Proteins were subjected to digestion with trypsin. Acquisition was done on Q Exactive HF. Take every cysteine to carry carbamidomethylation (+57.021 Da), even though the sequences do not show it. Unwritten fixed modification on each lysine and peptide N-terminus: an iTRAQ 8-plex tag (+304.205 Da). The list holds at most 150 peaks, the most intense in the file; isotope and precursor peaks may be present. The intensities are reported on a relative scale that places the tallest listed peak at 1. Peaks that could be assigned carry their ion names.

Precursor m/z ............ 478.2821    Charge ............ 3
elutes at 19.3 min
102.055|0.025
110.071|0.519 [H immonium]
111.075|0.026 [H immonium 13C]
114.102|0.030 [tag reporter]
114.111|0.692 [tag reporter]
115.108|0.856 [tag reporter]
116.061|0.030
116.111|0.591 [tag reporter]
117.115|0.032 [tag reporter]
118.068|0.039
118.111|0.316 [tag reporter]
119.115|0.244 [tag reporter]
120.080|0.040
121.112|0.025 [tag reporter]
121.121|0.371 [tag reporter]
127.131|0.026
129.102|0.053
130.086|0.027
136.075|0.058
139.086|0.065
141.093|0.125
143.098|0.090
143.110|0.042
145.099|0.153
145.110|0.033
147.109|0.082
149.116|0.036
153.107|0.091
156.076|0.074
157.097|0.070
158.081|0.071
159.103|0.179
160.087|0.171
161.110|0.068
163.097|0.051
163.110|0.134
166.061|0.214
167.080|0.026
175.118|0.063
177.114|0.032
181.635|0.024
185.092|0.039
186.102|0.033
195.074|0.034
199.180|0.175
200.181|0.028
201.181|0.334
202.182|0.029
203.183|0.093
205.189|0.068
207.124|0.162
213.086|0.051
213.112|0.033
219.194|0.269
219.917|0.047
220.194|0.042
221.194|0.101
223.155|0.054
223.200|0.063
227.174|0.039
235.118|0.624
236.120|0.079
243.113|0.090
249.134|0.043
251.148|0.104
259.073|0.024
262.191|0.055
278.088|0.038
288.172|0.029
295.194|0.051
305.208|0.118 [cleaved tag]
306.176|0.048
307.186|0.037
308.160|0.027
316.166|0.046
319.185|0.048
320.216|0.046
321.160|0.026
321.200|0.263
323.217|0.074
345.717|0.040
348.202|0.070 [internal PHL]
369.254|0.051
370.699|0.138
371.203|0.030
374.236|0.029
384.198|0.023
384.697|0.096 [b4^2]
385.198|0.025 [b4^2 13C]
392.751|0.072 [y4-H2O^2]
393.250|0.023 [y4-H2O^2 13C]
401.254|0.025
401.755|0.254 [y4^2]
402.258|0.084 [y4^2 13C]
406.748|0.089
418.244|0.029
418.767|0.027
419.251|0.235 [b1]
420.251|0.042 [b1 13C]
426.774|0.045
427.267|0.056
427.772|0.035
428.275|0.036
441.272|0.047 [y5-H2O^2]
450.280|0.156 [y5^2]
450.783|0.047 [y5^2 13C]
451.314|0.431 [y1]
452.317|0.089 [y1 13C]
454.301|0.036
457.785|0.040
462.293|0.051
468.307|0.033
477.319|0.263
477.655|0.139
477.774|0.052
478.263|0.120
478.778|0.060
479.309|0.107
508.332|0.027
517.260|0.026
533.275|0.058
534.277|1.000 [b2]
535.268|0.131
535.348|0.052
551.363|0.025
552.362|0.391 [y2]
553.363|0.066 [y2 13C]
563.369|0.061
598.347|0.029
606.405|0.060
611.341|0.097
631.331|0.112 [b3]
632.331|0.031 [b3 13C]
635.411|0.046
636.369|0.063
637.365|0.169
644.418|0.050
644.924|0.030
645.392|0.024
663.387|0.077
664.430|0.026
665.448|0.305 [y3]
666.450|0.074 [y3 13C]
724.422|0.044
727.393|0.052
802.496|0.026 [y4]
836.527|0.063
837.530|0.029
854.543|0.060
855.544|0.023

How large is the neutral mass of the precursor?
First m/z − 1.00728, then × 3: 1431.824 Da.

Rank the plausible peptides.
* NDPHLTK (confident)

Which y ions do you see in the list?
y1, y2, y3, y4 and y5.

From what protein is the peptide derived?
Ferritin (C7M84_017430, A0A423SK61), residues 122 to 128; it is shared, with other genes numbering 2.

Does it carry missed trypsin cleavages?
None were missed.

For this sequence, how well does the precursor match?
m/z (calc) = 478.2838; error = -3.5 ppm.